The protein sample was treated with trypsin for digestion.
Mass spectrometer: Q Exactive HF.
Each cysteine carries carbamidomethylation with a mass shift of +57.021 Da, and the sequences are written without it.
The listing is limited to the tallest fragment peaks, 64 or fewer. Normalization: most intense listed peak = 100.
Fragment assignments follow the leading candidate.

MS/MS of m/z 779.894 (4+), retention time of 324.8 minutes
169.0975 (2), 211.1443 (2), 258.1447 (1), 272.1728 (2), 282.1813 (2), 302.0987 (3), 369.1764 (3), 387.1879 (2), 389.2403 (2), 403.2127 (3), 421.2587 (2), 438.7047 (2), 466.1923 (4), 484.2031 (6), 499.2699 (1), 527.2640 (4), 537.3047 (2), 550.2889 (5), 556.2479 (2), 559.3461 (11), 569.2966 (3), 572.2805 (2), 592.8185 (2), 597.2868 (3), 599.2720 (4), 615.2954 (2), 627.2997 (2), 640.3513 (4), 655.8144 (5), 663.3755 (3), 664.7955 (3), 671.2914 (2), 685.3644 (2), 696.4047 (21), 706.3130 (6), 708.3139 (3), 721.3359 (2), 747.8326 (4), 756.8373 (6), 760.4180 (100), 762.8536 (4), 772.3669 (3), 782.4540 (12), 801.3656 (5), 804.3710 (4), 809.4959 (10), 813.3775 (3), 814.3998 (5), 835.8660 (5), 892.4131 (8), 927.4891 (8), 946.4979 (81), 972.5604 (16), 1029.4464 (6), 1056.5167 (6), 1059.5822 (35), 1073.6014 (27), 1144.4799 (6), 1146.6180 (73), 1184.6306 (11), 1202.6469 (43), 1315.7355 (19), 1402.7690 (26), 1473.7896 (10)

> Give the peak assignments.
211.1443 b2, 258.1447 y2-18, 282.1813 b3, 389.2403 y3, 421.2587 internal IHGI, 499.2699 a6, 527.2640 b6, 537.3047 y9(2+), 559.3461 y5, 592.8185 y10-18(2+), 627.2997 b12(2+), 640.3513 b7, 655.8144 b13(2+), 696.4047 y6, 721.3359 b14(2+), 762.8536 b15-18(2+), 809.4959 y7, 813.3775 b16-18(2+), 892.4131 b18-18(2+), 972.5604 y8, 1073.6014 y9, 1184.6306 y10-18, 1202.6469 y10, 1315.7355 y11, 1402.7690 y12, 1473.7896 y13

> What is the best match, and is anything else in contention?
LPAMGGIPHDTYGMTTASIETYIHGILEK
ID confidence: confident, 99%

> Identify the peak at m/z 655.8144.
Peak at m/z 655.8144, assigned b13(2+): the first 13 residues (LPAMGGIPHDTYG), charge 2+.

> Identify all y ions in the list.
y3, y5, y6, y7, y8, y9, y10, y11, y12 and y13.